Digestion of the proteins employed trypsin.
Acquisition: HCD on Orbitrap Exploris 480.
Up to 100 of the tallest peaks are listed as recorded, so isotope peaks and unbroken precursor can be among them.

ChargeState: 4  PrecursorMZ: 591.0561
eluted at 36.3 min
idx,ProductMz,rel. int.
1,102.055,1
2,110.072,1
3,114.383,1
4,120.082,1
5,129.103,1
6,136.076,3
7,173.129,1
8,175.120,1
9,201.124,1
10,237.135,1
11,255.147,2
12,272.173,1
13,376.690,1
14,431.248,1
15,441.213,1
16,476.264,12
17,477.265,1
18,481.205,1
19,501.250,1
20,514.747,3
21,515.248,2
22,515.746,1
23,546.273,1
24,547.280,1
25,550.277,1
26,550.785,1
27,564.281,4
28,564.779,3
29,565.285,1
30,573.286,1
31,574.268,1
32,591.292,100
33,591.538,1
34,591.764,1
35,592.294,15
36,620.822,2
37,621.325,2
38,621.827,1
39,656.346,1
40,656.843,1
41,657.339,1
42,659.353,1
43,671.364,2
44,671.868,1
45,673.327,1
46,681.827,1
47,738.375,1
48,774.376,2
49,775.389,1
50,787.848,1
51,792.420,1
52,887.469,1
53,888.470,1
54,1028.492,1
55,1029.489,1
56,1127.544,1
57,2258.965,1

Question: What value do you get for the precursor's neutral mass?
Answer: First m/z − 1.00728, then × 4: 2360.195 Da.

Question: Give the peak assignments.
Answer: [(431.248, "y3 +HFK"), (546.273, "y4 +D"), (659.353, "y5 +L"), (774.376, "y6 +D"), (887.469, "y7 +I"), (201.124, "b2 +SI"), (376.690, "b6(2+)"), (441.213, "b7(2+) +E"), (1028.492, "b8 +F"), (514.747, "b8(2+)"), (1127.544, "b9 +V"), (564.281, "b9(2+)"), (620.822, "b10(2+) +L"), (656.346, "b11(2+) +A"), (129.103, "y1-H2O"), (173.129, "a2"), (481.205, "internal DLDH"), (102.055, "Imm-E"), (110.072, "Imm-H"), (120.082, "Imm-F"), (136.076, "Imm-Y"), (515.248, "b8(2+)+i"), (515.746, "b8(2+)+2i"), (564.779, "b9(2+)+i"), (565.285, "b9(2+)+2i"), (621.325, "b10(2+)+i"), (621.827, "b10(2+)+2i"), (656.843, "b11(2+)+i"), (657.339, "b11(2+)+2i"), (888.470, "y7+i"), (1029.489, "b8+i")]

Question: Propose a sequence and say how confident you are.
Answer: SIRHEEEFVLAYIDLDHFK
P(correct): 0.99